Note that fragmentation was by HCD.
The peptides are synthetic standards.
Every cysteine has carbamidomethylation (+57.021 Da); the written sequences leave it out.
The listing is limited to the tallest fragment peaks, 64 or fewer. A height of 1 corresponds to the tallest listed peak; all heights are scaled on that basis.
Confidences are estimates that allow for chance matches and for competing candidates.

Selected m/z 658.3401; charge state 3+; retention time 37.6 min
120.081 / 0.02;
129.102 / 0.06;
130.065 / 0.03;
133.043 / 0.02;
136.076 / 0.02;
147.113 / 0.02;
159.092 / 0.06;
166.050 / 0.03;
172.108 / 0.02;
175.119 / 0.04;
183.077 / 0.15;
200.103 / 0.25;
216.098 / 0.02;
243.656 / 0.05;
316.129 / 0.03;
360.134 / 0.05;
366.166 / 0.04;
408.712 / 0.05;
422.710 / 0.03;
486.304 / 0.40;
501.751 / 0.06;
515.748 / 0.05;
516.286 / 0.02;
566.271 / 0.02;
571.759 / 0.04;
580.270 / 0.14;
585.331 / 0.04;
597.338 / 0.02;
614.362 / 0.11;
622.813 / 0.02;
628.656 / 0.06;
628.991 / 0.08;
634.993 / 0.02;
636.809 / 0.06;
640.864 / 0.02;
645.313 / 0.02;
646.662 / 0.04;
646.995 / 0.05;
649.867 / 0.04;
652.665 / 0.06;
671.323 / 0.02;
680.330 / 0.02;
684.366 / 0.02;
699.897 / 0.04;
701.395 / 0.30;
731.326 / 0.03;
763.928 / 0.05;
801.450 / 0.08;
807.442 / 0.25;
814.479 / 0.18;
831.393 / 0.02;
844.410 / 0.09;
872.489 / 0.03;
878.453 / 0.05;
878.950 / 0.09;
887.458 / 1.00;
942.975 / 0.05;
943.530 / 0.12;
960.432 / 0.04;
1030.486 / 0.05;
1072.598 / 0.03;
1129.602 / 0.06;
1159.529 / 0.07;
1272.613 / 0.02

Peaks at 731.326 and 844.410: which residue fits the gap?
Gap of 113.084 observed, consistent with residue mass 113.084 for leucine or isoleucine (L/I).

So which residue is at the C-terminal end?
Arginine, R.

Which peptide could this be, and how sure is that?
AQCSQRIWELSQPLTR
Probability: 99%
Alternatives: n/a

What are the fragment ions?
133.043 [imm(C(cam))], 159.092 [imm(W)], 172.108 [a2], 175.119 [y1], 183.077 [b2-NH3], 200.103 [b2], 216.098 [internal-SQ], 243.656 [y4++], 316.129 [internal-WE], 360.134 [b3], 366.166 [b6++], 422.710 [b7++], 486.304 [y4], 515.748 [b8++], 571.759 [b9-NH3++], 580.270 [b9++], 597.338 [y5-NH3], 614.362 [y5], 636.809 [b10++], 652.665 [p-NH3+++], 671.323 [b11-H2O++], 680.330 [b11++], 684.366 [y6-NH3], 699.897 [y11++], 701.395 [y6], 731.326 [b6], 763.928 [y12++], 807.442 [y13++], 814.479 [y7], 844.410 [b7], 878.453 [y14-H2O++], 878.950 [y14-NH3++], 887.458 [y14++], 942.975 [y15-NH3++], 943.530 [y8], 1030.486 [b8], 1129.602 [y9], 1159.529 [b9], 1272.613 [b10]

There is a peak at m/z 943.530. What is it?
The peak at m/z 943.530 is y8: the last 8 residues (ELSQPLTR), charge 1+.